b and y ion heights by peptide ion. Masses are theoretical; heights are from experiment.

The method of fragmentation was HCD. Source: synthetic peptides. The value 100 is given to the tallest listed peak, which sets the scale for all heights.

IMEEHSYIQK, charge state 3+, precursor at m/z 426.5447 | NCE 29
1) 147.113(76) <y1>
2) 245.132(6) <b2>
3) 275.171(28) <y2>
4) 388.208(45) <y6++>
5) 388.255(12) <y3>
6) 452.730(16) <y7++>
7) 517.251(32) <y8++>
8) 551.319(13) <y4>
9) 582.771(100) <y9++>
10) 638.351(50) <y5>
11) 775.410(31) <y6>
12) 890.371(33) <b7>
13) 904.452(27) <y7>
14) 1033.495(12) <y8>

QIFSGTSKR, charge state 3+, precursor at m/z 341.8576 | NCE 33
1) 175.119(73) <y1>
2) 195.627(7) <y3++>
3) 242.150(2) <b2>
4) 246.150(12) <y4++>
5) 274.661(21) <y5++>
6) 303.214(24) <y2>
7) 318.177(40) <y6++>
8) 390.246(75) <y3>
9) 391.711(9) <y7++>
10) 491.294(30) <y4>
11) 548.315(80) <y5>
12) 635.347(100) <y6>
13) 782.416(6) <y7>

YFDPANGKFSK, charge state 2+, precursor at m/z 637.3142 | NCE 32
1) 147.113(7) <y1>
2) 234.145(5) <y2>
3) 311.139(17) <b2>
4) 381.213(8) <y3>
5) 424.735(46) <y8++>
6) 426.166(21) <b3>
7) 482.248(11) <y9++>
8) 566.330(7) <y5>
9) 680.373(17) <y6>
10) 751.410(15) <y7>
11) 848.462(100) <y8>
12) 963.489(38) <y9>
13) 1110.558(7) <y10>

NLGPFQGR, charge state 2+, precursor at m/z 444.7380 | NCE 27
1) 175.119(1) <y1>
2) 228.134(29) <b2>
3) 232.140(3) <y2>
4) 285.156(5) <b3>
5) 302.664(14) <y5++>
6) 331.174(7) <y6++>
7) 360.199(4) <y3>
8) 387.716(3) <y7++>
9) 507.267(5) <y4>
10) 604.320(31) <y5>
11) 661.342(100) <y6>

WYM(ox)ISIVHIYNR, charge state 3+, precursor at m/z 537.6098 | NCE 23
1) 350.150(14) <b2>
2) 351.688(11) <y5++>
3) 401.222(4) <y6++>
4) 452.225(10) <y3>
5) 457.764(5) <y7++>
6) 497.185(7) <b3>
7) 501.280(20) <y8++>
8) 523.760(6) <b8++>
9) 557.822(27) <y9++>
10) 565.309(11) <y4>
11) 580.302(1) <b9++>
12) 610.269(1) <b4>
13) 631.340(100) <y10++>
14) 702.368(9) <y5>
15) 712.871(54) <y11++>
16) 801.437(4) <y6>
17) 914.521(2) <y7>
18) 1001.553(3) <y8>

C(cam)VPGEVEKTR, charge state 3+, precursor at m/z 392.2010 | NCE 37
1) 175.119(59) <y1>
2) 260.106(9) <b2>
3) 276.167(19) <y2>
4) 316.690(4) <y5++>
5) 381.211(2) <y6++>
6) 404.262(30) <y3>
7) 409.722(11) <y7++>
8) 458.248(22) <y8++>
9) 533.304(44) <y4>
10) 632.373(38) <y5>
11) 761.415(24) <y6>
12) 818.437(100) <y7>

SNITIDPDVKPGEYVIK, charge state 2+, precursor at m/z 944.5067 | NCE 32
1) 147.113(13) <y1>
2) 202.082(100) <b2>
3) 260.197(16) <y2>
4) 315.166(36) <b3>
5) 359.265(5) <y3>
6) 416.214(40) <b4>
7) 516.808(2) <y9++>
8) 522.329(7) <y4>
9) 529.298(4) <b5>
10) 574.322(1) <y10++>
11) 622.848(23) <y11++>
12) 644.325(6) <b6>
13) 680.361(5) <y12++>
14) 708.393(3) <y6>
15) 736.903(2) <y13++>
16) 787.427(17) <y14++>
17) 805.445(64) <y7>
18) 843.969(3) <y15++>
19) 933.540(13) <y8>
20) 955.473(2) <b9>
21) 1032.609(21) <y9>
22) 1147.636(4) <y10>
23) 1244.688(57) <y11>
24) 1359.715(22) <y12>
25) 1472.800(7) <y13>
26) 1573.847(6) <y14>
27) 1628.817(2) <b15>